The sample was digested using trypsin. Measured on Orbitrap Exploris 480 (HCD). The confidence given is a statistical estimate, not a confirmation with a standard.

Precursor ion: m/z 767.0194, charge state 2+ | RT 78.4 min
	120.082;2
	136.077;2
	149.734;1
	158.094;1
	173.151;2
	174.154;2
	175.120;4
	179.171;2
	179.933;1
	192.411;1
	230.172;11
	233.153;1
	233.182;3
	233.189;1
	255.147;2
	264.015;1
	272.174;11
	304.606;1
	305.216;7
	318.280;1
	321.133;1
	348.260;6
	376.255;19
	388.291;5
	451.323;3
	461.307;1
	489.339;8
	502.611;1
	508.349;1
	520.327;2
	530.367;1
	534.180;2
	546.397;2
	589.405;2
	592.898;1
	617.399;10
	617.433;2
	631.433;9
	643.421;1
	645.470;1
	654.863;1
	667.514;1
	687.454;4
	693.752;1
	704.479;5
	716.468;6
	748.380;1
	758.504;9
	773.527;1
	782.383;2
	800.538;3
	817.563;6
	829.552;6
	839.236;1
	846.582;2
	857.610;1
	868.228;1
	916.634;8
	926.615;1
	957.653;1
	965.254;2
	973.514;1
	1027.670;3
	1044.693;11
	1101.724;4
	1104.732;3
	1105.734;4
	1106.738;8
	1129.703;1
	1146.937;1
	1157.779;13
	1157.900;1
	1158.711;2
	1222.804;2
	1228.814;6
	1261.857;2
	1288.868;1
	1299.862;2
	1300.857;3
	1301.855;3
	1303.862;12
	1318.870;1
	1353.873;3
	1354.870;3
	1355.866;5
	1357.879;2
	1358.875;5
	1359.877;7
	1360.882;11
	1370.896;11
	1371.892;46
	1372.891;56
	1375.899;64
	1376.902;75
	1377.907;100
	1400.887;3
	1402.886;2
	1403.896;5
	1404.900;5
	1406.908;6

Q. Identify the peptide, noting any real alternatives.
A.
* [+304.2071]-ALQVLK[+304.2071]PR, probability 0.99

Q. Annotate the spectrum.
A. y1-NH3 = 158.09, y1 = 175.12, y2-NH3 = 255.15, y2 = 272.17, intact tag = 305.22, a1 = 348.26, b1 = 376.26, b2 = 489.34, a3 = 589.41, b3 = 617.40, b6++ = 631.43, internal VLK[+304.2071] = 645.47, y3-NH3 = 687.45, y3 = 704.48, b4 = 716.47, prec-NH3++ = 758.50, internal QVLK[+304.2071] = 773.53, y4-NH3 = 800.54, y4 = 817.56, b5 = 829.55, y5 = 916.63, y6-NH3 = 1027.67, y6 = 1044.69, y7 = 1157.78, b6 = 1261.86

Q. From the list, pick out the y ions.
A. y1, y2, y3, y4, y5, y6 and y7.

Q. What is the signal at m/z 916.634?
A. What appears at m/z 916.634 is y5, namely the last 5 residues (VLKPR), charge 1+.

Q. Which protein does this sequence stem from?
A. Glycerophosphodiester phosphodiesterase 1 (Gde1, Q9JL56), residues 55 to 62.

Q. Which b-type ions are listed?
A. b1, b2, b3, b4, b5 and b6.